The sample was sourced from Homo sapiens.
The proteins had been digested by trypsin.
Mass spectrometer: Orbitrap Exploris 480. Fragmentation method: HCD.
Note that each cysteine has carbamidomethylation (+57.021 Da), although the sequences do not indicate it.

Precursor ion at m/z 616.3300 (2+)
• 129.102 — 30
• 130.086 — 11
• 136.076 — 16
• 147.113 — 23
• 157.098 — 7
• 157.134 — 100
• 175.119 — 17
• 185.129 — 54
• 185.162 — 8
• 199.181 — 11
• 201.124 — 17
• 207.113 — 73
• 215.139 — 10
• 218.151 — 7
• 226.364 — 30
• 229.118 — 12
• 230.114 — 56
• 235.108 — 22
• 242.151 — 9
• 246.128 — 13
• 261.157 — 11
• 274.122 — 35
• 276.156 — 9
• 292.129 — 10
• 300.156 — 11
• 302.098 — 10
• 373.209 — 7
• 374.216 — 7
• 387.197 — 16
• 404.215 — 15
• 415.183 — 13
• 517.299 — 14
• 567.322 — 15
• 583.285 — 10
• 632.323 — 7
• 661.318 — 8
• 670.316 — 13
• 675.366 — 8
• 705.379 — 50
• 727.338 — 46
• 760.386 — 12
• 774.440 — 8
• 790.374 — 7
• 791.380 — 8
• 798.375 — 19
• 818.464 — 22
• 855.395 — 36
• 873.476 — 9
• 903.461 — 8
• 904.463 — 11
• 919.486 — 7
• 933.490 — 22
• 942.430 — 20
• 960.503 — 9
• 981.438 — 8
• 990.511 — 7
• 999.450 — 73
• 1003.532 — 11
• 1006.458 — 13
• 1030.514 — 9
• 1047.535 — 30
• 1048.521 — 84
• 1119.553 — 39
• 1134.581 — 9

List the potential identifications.
ALSSLQEELNK
Conf.: confident

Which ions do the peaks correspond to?
  129.10 y1-H2O
  130.09 y1-NH3
  147.11 y1
  157.13 a2
  185.13 b2
  261.16 y2
  632.32 y5
  760.39 y6
  873.48 y7
  960.50 y8
  1030.51 y9-NH3
  1047.54 y9